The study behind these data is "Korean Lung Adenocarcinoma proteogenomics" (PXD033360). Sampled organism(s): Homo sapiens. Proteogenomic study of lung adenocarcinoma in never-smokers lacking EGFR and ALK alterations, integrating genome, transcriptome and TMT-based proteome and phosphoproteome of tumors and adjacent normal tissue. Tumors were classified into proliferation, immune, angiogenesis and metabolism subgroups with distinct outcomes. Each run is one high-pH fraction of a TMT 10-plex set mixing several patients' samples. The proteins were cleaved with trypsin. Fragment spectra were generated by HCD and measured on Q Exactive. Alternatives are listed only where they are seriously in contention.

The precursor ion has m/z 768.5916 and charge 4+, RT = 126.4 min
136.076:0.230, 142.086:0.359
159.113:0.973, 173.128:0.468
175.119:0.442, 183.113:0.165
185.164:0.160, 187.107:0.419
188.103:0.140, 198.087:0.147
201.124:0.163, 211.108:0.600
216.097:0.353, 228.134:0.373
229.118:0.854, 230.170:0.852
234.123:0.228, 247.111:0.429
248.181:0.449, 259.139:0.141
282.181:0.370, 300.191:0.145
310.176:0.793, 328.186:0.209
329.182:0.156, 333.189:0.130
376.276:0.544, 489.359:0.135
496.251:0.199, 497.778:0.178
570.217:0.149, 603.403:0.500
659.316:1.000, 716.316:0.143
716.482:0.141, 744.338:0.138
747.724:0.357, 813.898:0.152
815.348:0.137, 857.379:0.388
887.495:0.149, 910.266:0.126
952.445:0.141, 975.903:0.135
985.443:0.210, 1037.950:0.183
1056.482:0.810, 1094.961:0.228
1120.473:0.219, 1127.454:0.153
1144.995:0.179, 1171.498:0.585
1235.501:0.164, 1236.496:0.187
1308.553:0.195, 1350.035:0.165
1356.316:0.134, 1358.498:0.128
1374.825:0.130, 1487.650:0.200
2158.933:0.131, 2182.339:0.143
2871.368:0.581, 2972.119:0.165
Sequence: [Acetyl]-VSVINTVDTSHEDM[Oxidation]IHDAQM[Oxidation]DYYGTR - 90%
Formula: C128H195N35O49S2; Calculated monoisotopic mass: 3070.3284 Da; Explained intensity: 42%; Bonds covered: 9 of 25; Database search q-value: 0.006; Source protein: Protein SEC13 homolog (SEC13, P55735); Position in protein: 2-27; Measured neutral mass: 3070.337 Da; Order not fixed by the main ion series: I4-H16, A18-D21, G24-T25
Identified fragments:
mz,ion
175.119,y(1)
333.189,y(3)
496.251,y(4)
659.316,y(5)
1120.473,y(9)
1235.501,y(10)
142.086,b(1)
229.118,b(2)
328.186,b(3)
259.139,y(2)-NH3
857.379,y(7)-CH4SO
985.443,y(8)-CH4SO
1056.482,y(9)-CH4SO
1171.498,y(10)-CH4SO
1308.553,y(11)-CH4SO
211.108,b(2)-H2O
310.176,b(3)-H2O
201.124,a(2)
300.191,a(3)
329.182,internal INT
136.076,immonium Y
1236.496,y(10)+i